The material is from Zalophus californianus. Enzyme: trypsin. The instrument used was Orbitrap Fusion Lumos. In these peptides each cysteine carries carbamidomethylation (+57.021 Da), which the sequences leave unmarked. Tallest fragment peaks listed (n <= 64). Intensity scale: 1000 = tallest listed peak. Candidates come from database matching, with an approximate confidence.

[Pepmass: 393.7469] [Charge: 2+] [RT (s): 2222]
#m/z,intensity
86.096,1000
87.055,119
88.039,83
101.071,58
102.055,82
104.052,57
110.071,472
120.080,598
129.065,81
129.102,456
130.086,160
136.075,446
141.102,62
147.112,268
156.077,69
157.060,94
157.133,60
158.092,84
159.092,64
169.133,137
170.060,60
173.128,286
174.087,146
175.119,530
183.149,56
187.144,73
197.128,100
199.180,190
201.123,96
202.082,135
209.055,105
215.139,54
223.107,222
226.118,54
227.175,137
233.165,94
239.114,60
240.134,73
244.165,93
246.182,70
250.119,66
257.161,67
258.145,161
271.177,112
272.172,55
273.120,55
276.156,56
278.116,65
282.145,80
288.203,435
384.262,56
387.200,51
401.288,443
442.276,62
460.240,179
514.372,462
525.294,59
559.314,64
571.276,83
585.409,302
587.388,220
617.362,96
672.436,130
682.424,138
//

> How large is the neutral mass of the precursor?
First m/z − 1.00728, then × 2: 785.479 Da.

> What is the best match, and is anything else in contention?
NSAILLR [near certain, 99%]

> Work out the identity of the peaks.
L/I immonium 86.096
y1 175.119
y4 514.372
y3 401.288
y2 288.203
y5 585.409
a2 174.087
b2 202.082
y6 672.436
a1 87.055
y2-NH3 271.177
y1-NH3 158.092
y3-NH3 384.262
b3 273.120

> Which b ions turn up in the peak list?
b2 and b3.